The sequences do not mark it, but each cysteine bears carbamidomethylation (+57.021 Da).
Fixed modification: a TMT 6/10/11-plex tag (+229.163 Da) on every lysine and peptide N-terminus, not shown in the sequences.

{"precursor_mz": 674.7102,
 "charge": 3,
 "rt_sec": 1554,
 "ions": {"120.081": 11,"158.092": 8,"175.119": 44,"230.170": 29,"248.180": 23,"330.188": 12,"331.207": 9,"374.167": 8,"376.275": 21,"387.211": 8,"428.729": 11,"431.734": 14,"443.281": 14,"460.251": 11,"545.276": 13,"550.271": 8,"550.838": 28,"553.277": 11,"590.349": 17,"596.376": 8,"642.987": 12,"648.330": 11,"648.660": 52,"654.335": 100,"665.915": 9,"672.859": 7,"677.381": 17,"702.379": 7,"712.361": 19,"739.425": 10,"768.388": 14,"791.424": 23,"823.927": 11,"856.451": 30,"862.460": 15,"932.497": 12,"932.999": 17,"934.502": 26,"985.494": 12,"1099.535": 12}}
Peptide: AEDLCEVKQDK (prob. 0.90)
Modified residues: only the fixed ones
Formula: C78[13C]12H151N18[15N]3O28S
Error: +0.8 ppm
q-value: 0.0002
Protein: Lactate utilization protein (DQK91_10510, A0A6P1ZIQ6)
Protein positions: 59-69
Organism: Oceanidesulfovibrio marinus
Fragment matches: [(230.170, "cleaved tag"), (376.275, "y1"), (545.276, "b3"), (823.927, "b10++"), (739.425, "y8++"), (702.379, "b8++")]

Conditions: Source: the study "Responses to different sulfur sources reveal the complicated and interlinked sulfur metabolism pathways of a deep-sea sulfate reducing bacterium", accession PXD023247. Taxon: Oceanidesulfovibrio marinus. Experimental condition: run type: fraction series; strain: CS1; material: cells. Proteins were proteolysed with trypsin. Fragmentation by HCD; spectra measured on Q Exactive Plus.